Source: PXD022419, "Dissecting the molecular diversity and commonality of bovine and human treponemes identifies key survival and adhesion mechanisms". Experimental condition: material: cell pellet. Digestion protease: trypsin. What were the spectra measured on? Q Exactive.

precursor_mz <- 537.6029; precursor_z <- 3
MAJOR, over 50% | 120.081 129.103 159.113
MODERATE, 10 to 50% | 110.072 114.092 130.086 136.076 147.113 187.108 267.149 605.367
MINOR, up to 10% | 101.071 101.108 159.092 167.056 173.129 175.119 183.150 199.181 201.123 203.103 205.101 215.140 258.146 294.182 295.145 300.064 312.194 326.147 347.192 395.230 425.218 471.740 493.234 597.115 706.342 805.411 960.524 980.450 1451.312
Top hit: SVFFSTHVMEVAEK
Reliability: 90%
Modifications: none | Elemental formula: C73H111N17O22S | Precursor error: +3.6 ppm | Matched intensity: 73% | Bond coverage: 6 of 13 | Stretches of unproven order: S1-V2, F3-T6, M9-V11, A12-E13
Fragment annotation:
ion	m/z
K immonium	101.11
H immonium	110.07
F immonium	120.08
y1-H2O	129.10
y1-NH3	130.09
y1	147.11
a2	159.11
b2	187.11
y2-H2O	258.15
int FF-CO	267.15
int FF	295.15
int STH	326.15
y3	347.19
int STHV	425.22
y8++	471.74
y6	706.34
y7	805.41